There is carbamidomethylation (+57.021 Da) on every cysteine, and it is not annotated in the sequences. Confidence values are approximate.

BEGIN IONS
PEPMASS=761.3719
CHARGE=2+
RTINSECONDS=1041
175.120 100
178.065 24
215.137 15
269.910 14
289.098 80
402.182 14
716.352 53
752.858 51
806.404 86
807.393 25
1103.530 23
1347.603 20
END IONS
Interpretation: CQLTGRPHAYYR [high]
Modified residues: only the fixed ones
Calculated monoisotopic mass: 1520.7307 Da
Precursor mass error: -0.9 ppm
Intensity explained: 81%
Stretches of unproven order: C1-Q2, T4-R6, P7-Y11
Peak identities:
mz,ion
175.120,y1
289.098,b2
402.182,b3
716.352,b6
752.858,p-NH3^2
806.404,y6
1103.530,y9-NH3

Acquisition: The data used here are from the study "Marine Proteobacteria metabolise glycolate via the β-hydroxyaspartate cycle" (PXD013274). Taxon: Paracoccus denitrificans PD1222. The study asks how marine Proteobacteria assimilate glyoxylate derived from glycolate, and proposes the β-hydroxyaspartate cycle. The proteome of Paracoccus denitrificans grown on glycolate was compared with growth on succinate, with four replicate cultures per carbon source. Conditions of this sample: strain: PD1222; material: cells; time: mid-exponential phase; extract: SDS lysate, tryptic peptides (SP3). Protein cleavage by trypsin. Instrument used: Q Exactive.